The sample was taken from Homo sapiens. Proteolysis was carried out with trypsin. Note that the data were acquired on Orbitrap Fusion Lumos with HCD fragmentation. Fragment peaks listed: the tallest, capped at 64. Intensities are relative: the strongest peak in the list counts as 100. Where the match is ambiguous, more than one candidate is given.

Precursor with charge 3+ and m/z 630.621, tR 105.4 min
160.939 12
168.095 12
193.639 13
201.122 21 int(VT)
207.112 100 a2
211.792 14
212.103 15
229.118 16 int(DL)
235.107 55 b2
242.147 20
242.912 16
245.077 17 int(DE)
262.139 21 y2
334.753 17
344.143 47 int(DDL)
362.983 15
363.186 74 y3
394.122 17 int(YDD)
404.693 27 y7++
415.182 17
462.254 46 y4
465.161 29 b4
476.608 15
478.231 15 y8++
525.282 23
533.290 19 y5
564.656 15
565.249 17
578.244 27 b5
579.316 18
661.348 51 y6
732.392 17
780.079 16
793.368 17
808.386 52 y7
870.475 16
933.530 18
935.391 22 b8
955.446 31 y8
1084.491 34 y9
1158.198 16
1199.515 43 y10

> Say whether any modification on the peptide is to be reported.
Yes. The peptide carries the following: oxidation on M10.

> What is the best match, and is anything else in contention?
- AYDDLLDEFM(ox)QAVTDK | 99%